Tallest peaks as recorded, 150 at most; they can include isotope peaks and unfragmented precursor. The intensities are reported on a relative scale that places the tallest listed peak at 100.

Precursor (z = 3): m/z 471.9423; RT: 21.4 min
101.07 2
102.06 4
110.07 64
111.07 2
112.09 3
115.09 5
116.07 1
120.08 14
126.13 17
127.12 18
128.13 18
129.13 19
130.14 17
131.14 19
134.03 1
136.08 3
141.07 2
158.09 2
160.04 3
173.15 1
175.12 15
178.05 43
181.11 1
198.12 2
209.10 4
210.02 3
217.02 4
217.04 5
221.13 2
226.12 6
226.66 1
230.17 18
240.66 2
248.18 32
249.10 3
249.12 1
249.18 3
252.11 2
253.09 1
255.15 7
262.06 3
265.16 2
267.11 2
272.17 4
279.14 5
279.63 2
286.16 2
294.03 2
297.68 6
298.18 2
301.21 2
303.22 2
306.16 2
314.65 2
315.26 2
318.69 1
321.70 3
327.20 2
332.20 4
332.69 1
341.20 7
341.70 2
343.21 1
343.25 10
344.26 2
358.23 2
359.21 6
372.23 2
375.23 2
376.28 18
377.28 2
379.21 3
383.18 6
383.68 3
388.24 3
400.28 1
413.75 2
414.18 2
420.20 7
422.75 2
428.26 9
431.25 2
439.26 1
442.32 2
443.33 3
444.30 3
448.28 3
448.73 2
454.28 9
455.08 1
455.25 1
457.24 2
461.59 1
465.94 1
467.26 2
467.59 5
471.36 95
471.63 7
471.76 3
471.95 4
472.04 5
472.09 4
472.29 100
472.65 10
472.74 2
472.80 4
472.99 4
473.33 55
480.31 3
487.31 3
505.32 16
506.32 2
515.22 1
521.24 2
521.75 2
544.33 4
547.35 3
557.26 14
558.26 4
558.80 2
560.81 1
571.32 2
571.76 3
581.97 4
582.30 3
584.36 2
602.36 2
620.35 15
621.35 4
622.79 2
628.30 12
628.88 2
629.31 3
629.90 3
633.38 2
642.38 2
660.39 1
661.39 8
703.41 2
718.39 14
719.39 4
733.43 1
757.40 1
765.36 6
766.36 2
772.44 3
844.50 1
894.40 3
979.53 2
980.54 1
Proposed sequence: [TMT6plex]-SNLIDHEK[TMT6plex]
Estimated probability: 99%
Mods: a TMT 6/10/11-plex tag on the N-terminus and a TMT 6/10/11-plex tag on K8; Calculated mass: 1412.8029 Da; Precursor error: +1.5 ppm; Matched intensity: 26%; Cleavages seen: 6 of 7; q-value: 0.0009; From protein: Zinc finger protein 569 (Zfp74, M0RDY1); Protein positions: 280-287; Measured neutral mass: 1412.805 Da; Order not shown by the fragments: S1-N2
Assigned peaks:
102.06 → imm. E
110.07 → imm. H
111.07 → imm. H+i
126.13 → tag reporter
127.12 → tag reporter
128.13 → tag reporter
129.13 → tag reporter
130.14 → tag reporter
131.14 → tag reporter
230.17 → whole tag
321.70 → y3^2
376.28 → y1
377.28 → y1+i
379.21 → y4^2
431.25 → b2
455.25 → b6^2
465.94 → prec-H2O^3
471.95 → prec^3
487.31 → y2-H2O
505.32 → y2
506.32 → y2+i
544.33 → b3
642.38 → y3
757.40 → y4
772.44 → b5

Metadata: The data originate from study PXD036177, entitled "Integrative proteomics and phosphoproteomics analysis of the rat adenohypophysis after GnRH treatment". Organism: Rattus norvegicus. Recorded for this sample: material: adenohypophysis; multiplexed conditions: negative control and GnRH (gonadorelin) treated. Peptides were generated by digestion with trypsin. The mass spectrometer used was Q Exactive HF, with HCD as the fragmentation method.